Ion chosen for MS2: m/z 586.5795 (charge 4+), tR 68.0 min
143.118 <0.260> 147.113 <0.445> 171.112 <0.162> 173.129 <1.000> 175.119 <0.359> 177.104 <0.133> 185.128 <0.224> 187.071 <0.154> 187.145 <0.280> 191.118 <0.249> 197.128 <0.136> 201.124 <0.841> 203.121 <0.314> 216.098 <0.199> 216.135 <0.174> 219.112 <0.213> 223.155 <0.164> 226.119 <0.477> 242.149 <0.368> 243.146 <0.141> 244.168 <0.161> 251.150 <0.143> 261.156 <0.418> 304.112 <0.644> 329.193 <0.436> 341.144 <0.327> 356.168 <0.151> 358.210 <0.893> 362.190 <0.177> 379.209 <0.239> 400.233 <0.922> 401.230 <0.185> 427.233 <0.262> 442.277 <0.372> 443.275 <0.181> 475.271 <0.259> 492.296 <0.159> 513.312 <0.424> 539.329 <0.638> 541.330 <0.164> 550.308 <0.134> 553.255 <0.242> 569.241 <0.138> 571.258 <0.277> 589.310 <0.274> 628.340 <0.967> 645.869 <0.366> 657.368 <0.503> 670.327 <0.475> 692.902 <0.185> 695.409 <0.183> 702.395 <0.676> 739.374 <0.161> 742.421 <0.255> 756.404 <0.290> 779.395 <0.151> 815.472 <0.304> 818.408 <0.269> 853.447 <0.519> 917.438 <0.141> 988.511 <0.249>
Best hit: LQHLGFLREPVVTPQDLAGPR [almost certain]
PTMs: none
Formula: C106H171N31O29
Explained intensity: 35%
Bonds covered: 12 of 20
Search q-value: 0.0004
From protein: Microtubule associated protein 1S (MAP1S, F1N1H2)
Protein positions: 448-468
Organism: Bos taurus
Cleavage: one end was not made by the enzyme
Stretches of unproven order: L1-Q2, G5-V11, G19-P20
Fragment matches:
175.119: y1
226.119: AGP internal
242.149: b2
329.193: y3
341.144: PQD internal
379.209: b3
400.233: y4
427.233: y8++
475.271: b4-NH3
492.296: b4
513.312: y5
628.340: y6
645.869: b11++
695.409: b12++
739.374: y7-NH3
756.404: y7
815.472: y15-H2O++
853.447: y8

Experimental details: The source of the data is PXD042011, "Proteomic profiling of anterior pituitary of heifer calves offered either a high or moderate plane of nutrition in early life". This sample is of Bos taurus origin. Sample details: material: anterior pituitary; time: 21 weeks of age. Cleaved with trypsin. Acquisition: HCD on Q Exactive HF.